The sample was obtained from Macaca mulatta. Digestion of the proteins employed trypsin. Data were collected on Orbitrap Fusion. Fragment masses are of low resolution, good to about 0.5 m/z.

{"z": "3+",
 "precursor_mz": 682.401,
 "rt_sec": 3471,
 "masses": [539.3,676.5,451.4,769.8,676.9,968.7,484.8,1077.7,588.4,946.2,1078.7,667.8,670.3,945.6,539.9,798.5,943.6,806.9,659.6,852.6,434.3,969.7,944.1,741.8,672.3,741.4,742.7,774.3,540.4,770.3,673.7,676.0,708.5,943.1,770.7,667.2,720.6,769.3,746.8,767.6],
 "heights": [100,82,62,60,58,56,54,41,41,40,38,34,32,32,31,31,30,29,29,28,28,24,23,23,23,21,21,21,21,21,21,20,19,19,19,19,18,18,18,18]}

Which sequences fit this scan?
[TMTpro]-GIIAHATPQC[Carbamidomethyl]QIK[TMTpro] (0.99)

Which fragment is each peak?
| m/z | ion |
|---|---|
| 434.3 | b(6)(2+) |
| 451.4 | y(1) |
| 484.8 | b(7)(2+) |
| 539.3 | y(6)(2+) |
| 588.4 | b(3) |
| 659.6 | b(4) |
| 676.5 | p-18(3+) |
| 720.6 | y(10)-18(2+) |
| 741.8 | b(11)(2+) |
| 852.6 | y(4) |
| 968.7 | b(7) |
| 969.7 | b(7) iso1 |
| 1077.7 | y(6) |

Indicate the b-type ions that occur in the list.
b3, b4, b6, b7 and b11.

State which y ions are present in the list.
y1, y4 and y6.

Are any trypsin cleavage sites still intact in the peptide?
No site was missed.

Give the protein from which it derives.
Phospholipase A1 member A (PLA1A, F6REC7), residues 425 to 437; the same sequence is also encoded elsewhere (other genes: 1).